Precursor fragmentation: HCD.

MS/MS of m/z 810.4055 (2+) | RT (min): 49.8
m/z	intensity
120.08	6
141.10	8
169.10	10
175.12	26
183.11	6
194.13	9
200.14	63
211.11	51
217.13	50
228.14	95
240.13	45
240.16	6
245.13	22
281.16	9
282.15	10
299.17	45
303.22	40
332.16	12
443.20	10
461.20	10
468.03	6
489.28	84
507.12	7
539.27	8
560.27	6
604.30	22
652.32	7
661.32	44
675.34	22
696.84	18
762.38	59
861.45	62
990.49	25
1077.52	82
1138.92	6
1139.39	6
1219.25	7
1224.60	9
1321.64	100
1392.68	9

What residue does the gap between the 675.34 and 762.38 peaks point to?
The residue matching the gap of 87.04 is serine (S), residue mass 87.03.

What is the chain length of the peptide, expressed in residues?
Number of residues: 15.

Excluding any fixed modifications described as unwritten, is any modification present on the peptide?
Nope.

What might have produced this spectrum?
1. NLAPFSEVSADGEKR, 0.99

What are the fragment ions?
175.12 [y1], 303.22 [y2], 489.28 [y4], 604.30 [y5], 675.34 [y6], 762.38 [y7], 861.45 [y8], 990.49 [y9], 1077.52 [y10], 1224.60 [y11], 1321.64 [y12], 661.32 [y12++], 1392.68 [y13], 696.84 [y13++], 228.14 [b2], 299.17 [b3], 652.32 [y12-H2O++], 211.11 [b2-NH3], 281.16 [b3-H2O], 282.15 [b3-NH3], 200.14 [a2], 141.10 [internal-AP-CO], 169.10 [internal-AP], 217.13 [internal-PF-CO], 245.13 [internal-PF], 332.16 [internal-PFS], 461.20 [internal-PFSE], 560.27 [internal-PFSEV], 120.08 [F immonium]